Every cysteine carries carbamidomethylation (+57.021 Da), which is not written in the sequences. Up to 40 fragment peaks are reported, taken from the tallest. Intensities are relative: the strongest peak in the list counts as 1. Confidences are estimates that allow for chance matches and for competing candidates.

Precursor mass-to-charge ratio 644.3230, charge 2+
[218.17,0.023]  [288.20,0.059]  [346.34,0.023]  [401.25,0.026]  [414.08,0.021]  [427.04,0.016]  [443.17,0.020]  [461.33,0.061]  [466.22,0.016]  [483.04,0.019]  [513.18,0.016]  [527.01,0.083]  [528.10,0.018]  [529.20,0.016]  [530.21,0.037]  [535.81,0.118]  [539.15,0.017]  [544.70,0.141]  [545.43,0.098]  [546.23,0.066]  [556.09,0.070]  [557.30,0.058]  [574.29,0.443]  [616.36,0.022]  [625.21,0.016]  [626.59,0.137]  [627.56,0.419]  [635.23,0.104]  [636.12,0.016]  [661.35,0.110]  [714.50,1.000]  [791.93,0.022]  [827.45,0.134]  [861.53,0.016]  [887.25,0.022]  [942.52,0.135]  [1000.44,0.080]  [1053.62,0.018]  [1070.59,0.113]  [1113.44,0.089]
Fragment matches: 288.20 (y2); 401.25 (y3); 530.21 (y4); 627.56 (y5); 714.50 (y6); 827.45 (y7); 942.52 (y8); 1070.59 (y9); 535.81 (y9^2); 218.17 (b2); 346.34 (b3); 461.33 (b4); 574.29 (b5); 661.35 (b6); 887.25 (b8); 1000.44 (b9); 1113.44 (b10); 527.01 (y9-18^2); 443.17 (b4-18); 556.09 (b5-18); 635.23 (parent-18^2)
Proposed sequence: GCQDISPEIIR (99%)
Mods: only the fixed ones
Formula: C53H90N16O19S
Monoisotopic mass: 1286.6289 Da
Precursor mass error: +2.0 ppm
Explained intensity: 81%
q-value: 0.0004
Protein match: Hydroxymethylpyrimidine/phosphomethylpyrimidine kinase (thiD, A0A136WHM2)
Protein's organism: Anaerotignum neopropionicum
Measured neutral mass: 1286.631 Da
Peptide ends: one end was not made by the enzyme
Stretches of unproven order: G1-C2

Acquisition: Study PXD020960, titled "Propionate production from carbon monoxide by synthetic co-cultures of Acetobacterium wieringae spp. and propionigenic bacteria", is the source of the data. Species listed for the study: Acetobacterium wieringae and Anaerotignum neopropionicum DSM 3847. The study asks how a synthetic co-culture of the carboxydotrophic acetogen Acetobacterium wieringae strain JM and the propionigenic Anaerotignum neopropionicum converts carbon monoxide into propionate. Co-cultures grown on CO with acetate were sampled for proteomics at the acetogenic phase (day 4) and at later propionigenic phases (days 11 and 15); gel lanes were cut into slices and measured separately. Conditions of this sample: strain: Acetobacterium wieringae strain JM + Anaerotignum neopropionicum DSM 3847; material: cell pellet; treatment: carbon monoxide with 20 mM acetate; medium: basal medium with 1 mM formate, 0.1 g/L yeast extract, 20 mM acetate, CO/N2/CO2 (50:30:20) headspace; time: day 15; extract: SDS lysate, in-gel trypsin digest; fraction: gel slice 3. Digested with trypsin. Acquisition details: instrument LTQ Orbitrap, fragmentation CID. Low-resolution MS/MS; allow 0.5 m/z on fragment masses.